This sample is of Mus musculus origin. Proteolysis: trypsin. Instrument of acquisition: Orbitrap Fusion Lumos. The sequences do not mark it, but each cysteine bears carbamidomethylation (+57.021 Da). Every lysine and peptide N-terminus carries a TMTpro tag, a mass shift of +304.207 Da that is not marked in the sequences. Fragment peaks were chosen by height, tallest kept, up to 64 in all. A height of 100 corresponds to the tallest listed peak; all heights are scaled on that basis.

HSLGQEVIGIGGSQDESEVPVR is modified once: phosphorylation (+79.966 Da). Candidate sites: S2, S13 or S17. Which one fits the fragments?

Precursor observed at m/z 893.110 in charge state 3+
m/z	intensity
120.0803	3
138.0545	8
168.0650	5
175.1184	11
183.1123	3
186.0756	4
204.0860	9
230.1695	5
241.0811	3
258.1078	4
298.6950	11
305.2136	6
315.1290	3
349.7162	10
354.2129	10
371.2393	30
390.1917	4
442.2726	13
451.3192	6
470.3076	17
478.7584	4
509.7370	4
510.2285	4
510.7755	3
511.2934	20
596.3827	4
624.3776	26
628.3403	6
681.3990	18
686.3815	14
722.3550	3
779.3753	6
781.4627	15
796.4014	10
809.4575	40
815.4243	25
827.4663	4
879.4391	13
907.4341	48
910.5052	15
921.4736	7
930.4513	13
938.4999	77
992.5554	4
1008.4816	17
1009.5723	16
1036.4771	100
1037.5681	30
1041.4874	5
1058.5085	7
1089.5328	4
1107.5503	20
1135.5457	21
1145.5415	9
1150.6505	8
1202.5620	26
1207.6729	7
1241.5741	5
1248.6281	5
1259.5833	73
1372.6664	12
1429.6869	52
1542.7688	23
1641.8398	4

A modification at S2 accounts for b6 at 1036.4771, y12 at 1259.5833 and y14 at 1429.6869, whereas one at S13 does not. The ions b6 at 1036.4771, y12 at 1259.5833 and y14 at 1429.6869 fit S2 and not S17. The modification is located at S2, i.e. HS[+79.9663]LGQEVIGIGGSQDESEVPVR.

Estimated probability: 99%
Matched peaks: 175.12 (y1); 258.11 (internal QE); 305.21 (whole tag); 315.13 (internal GQE); 354.21 (y3-NH3); 371.24 (y3); 390.19 (b4²⁺); 442.27 (b1); 470.31 (y4); 509.74 (b6-H2O²⁺); 510.23 (b6-NH3²⁺); 511.29 (b2-H3PO4); 624.38 (b3-H3PO4); 681.40 (b4-H3PO4); 686.38 (y6); 722.36 (b3); 779.38 (b4); 809.46 (b5-H3PO4); 815.42 (y7); 879.44 (a5); 907.43 (b5); 930.45 (y8); 938.50 (b6-H3PO4); 1008.48 (a6); 1036.48 (b6); 1037.57 (b7-H3PO4); 1041.49 (y9-NH3); 1058.51 (y9); 1107.55 (a7); 1135.55 (b7); 1145.54 (y10); 1150.65 (b8-H3PO4); 1202.56 (y11); 1207.67 (b9-H3PO4); 1241.57 (y12-H2O); 1248.63 (b8); 1259.58 (y12); 1372.67 (y13); 1429.69 (y14); 1542.77 (y15); 1641.84 (y16)